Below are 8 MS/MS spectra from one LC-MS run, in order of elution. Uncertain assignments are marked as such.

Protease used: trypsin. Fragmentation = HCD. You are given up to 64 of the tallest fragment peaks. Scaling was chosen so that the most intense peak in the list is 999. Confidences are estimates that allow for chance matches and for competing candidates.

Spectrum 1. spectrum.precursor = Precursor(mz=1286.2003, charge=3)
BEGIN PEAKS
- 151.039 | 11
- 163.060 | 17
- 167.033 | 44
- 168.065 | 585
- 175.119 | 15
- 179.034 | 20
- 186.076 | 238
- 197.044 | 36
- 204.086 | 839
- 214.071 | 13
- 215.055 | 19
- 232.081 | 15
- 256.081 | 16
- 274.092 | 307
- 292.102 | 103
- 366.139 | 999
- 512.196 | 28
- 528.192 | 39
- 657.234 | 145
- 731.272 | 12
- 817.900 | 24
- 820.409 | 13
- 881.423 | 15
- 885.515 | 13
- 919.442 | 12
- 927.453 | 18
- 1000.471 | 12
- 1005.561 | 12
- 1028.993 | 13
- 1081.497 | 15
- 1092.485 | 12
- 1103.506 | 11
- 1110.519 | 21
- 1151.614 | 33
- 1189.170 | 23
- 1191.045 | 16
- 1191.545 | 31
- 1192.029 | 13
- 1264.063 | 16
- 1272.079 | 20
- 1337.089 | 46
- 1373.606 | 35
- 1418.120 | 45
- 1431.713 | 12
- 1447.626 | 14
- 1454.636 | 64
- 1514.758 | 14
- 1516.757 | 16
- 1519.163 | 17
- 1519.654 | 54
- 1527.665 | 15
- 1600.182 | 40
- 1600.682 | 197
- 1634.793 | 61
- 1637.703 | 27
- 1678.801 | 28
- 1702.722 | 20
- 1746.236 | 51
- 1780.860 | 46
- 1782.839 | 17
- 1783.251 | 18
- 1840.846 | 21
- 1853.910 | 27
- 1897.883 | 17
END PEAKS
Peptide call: unidentified

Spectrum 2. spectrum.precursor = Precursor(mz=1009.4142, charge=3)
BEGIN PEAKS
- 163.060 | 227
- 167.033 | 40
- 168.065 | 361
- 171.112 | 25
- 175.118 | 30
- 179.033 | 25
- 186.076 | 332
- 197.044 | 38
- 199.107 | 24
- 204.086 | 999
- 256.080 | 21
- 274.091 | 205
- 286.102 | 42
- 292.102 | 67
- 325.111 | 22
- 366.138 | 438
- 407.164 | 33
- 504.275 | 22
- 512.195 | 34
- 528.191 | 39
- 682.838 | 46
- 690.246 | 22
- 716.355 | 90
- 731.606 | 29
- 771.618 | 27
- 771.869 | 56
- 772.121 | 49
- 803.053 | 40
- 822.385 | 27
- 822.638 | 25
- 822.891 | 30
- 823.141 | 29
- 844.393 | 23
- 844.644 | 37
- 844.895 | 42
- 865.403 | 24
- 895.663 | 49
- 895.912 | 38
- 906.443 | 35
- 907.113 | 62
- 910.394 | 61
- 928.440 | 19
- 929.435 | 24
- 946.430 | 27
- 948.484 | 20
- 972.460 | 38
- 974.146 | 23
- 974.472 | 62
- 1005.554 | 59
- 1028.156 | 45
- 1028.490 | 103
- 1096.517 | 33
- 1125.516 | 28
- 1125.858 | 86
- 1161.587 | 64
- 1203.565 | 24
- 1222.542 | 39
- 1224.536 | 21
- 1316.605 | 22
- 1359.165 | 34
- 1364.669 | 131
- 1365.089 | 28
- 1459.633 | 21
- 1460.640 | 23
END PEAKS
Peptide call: not identified

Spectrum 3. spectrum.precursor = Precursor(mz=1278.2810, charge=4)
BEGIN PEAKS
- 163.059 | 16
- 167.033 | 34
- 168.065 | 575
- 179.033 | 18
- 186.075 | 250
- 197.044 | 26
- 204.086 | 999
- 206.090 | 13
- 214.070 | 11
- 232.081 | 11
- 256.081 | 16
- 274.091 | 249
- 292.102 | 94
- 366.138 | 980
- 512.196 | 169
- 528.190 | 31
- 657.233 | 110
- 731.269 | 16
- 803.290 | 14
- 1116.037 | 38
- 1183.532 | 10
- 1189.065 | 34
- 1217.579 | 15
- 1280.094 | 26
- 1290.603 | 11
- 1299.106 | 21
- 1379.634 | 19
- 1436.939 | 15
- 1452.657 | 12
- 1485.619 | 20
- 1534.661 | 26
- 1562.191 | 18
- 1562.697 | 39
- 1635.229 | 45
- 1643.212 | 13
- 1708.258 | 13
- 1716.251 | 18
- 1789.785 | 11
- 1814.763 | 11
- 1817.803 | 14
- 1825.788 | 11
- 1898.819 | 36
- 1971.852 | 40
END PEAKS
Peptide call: unidentified

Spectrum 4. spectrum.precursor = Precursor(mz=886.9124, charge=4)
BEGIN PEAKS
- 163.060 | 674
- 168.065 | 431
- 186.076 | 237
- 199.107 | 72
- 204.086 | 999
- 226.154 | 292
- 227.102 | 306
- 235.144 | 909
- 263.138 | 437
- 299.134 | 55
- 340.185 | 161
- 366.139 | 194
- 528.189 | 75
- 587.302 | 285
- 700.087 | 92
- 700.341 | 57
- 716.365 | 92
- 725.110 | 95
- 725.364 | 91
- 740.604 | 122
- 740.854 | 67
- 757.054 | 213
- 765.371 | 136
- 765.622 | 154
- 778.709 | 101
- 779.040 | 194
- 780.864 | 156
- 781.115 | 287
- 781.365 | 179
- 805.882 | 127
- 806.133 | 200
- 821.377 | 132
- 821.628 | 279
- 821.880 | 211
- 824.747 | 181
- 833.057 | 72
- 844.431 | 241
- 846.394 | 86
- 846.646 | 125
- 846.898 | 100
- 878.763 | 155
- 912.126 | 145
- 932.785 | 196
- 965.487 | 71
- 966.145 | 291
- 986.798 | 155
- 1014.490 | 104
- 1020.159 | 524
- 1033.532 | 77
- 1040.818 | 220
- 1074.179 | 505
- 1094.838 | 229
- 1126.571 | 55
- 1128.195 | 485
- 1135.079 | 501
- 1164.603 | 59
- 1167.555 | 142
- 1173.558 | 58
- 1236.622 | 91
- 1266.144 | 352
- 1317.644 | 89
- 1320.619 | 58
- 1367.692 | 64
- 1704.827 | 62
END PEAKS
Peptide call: no reliable match

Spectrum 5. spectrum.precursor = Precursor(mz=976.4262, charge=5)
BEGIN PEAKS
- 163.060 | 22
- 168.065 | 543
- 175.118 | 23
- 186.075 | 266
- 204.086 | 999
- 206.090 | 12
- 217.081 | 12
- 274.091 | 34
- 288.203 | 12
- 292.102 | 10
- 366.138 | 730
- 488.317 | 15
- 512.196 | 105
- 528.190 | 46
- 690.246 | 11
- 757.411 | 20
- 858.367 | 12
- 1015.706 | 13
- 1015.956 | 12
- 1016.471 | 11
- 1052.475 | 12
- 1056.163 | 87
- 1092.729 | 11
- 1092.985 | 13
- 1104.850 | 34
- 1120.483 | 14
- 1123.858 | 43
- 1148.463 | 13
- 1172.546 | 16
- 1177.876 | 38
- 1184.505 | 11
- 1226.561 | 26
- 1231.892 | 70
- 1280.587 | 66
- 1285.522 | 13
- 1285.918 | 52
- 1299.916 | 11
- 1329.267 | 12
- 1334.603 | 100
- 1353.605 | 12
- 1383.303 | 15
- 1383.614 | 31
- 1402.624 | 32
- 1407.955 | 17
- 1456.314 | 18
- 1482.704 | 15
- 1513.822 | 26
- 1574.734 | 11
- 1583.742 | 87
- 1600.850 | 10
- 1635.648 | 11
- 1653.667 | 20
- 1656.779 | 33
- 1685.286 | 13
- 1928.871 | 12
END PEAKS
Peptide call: DEGTYTC(cam)ALHHSGHSPPISSQNVTVLR plus an N-glycan near 1915 Da; its composition is open
Match confidence: 90%
Fragment matches: 168.065 (oxonium HexNAc-2H2O), 175.118 (y1), 186.075 (oxonium HexNAc-H2O), 204.086 (oxonium HexNAc), 217.081 (a2), 288.203 (y2), 366.138 (oxonium HexHexNAc), 488.317 (y4), 512.196 (oxonium HexHexNAcFuc), 528.190 (oxonium Hex2HexNAc), 1056.163 (Y1³⁺), 1104.850 (Y1+Fuc³⁺), 1123.858 (Y2³⁺), 1148.463 (b10), 1172.546 (Y2+Fuc³⁺), 1177.876 (Y3³⁺), 1231.892 (Y4³⁺), 1285.522 (b11), 1285.918 (Y5³⁺), 1583.742 (Y1²⁺), 1635.648 (b15-H2O), 1653.667 (b15), 1656.779 (Y1+Fuc²⁺), 1685.286 (Y2²⁺)

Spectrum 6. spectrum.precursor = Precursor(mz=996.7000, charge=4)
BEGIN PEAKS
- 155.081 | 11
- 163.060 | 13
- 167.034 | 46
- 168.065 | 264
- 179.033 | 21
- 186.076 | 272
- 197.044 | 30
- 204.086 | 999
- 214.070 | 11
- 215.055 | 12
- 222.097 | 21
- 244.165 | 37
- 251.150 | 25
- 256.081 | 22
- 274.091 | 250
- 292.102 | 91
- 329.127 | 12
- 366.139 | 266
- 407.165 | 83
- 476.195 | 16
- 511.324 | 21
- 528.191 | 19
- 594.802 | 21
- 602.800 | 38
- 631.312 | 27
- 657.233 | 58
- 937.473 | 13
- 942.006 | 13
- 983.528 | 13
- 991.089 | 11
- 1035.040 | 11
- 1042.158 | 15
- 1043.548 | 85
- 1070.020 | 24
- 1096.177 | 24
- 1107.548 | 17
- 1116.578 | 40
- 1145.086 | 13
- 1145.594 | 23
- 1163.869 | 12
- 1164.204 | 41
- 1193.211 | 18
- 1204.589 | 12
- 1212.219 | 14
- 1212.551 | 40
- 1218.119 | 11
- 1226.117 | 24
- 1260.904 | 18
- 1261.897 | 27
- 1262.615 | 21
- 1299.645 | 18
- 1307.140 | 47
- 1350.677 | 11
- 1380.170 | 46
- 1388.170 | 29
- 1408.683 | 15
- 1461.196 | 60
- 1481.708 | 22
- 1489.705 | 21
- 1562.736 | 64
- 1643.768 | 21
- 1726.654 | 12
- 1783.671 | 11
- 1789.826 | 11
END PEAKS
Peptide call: unassigned

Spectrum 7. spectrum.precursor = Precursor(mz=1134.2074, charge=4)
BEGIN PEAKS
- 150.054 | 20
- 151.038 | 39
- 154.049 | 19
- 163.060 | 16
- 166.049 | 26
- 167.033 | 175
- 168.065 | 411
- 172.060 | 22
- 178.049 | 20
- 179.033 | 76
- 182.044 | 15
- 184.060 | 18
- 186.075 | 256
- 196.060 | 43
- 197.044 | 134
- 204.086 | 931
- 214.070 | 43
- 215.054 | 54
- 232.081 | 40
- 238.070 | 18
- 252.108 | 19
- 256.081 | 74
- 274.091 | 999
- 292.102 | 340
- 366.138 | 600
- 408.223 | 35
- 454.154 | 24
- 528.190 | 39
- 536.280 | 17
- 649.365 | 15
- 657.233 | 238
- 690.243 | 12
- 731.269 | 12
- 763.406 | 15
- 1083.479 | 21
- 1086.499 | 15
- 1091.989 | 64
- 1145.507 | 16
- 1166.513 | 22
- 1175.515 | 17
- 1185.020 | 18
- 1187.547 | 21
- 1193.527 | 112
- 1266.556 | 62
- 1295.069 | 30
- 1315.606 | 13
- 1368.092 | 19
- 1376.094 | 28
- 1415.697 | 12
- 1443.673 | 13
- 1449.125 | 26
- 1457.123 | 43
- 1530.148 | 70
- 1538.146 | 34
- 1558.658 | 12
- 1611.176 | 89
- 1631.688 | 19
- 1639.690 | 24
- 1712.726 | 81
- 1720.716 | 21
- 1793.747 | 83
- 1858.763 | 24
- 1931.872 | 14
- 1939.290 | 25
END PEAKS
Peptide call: N(HexNAc4Hex5Fuc1NeuAc2)HTC(cam)NLQQTC(cam)YNLQGGFK
Match confidence: 90%
Modifications: an N-glycan of composition HexNAc4Hex5Fuc1NeuAc2 on N1, carbamidomethylation on C4 and carbamidomethylation on C10 | Formula: C181H285N35O95S2 | Monoisotopic mass: 4532.7988 Da | Order not fixed by the main ion series: N1-H2, T3-L6, C10-Y11, G15-K18
Fragment matches: 168.065 (oxonium HexNAc-2H2O), 186.075 (oxonium HexNAc-H2O), 204.086 (oxonium HexNAc), 252.108 (b2), 274.091 (oxonium NeuAc-H2O), 292.102 (oxonium NeuAc), 366.138 (oxonium HexHexNAc), 408.223 (y4), 528.190 (oxonium Hex2HexNAc), 536.280 (y5), 649.365 (y6), 657.233 (oxonium HexHexNAcNeuAc), 763.406 (y7), 1086.499 (y9), 1091.989 (Y0²⁺), 1187.547 (y10), 1193.527 (Y1²⁺), 1266.556 (Y1+Fuc²⁺), 1295.069 (Y2²⁺), 1315.606 (y11), 1368.092 (Y2+Fuc²⁺), 1376.094 (Y3²⁺), 1443.673 (y12), 1457.123 (Y4²⁺), 1538.146 (Y5²⁺), 1931.872 (y16)

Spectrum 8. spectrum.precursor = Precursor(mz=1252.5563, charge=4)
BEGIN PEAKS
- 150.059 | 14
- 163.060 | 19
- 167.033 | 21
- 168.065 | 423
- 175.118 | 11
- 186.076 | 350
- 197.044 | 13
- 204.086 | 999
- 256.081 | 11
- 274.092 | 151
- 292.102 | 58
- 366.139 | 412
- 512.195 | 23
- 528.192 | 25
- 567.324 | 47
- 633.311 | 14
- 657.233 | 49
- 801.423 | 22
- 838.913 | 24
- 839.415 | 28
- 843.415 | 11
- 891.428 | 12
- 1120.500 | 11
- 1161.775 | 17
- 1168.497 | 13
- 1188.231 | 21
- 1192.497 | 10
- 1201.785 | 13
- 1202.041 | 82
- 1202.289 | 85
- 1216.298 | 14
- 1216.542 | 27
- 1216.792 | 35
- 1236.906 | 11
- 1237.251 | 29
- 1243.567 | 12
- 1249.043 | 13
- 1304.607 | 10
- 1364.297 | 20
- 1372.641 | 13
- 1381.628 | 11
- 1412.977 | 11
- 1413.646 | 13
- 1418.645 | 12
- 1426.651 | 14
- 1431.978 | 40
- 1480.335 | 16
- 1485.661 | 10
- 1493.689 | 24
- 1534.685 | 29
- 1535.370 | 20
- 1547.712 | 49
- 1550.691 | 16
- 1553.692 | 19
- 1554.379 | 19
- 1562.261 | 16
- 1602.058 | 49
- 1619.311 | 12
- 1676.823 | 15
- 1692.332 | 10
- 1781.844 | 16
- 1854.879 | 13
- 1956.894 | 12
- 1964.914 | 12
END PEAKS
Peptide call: no peptide assigned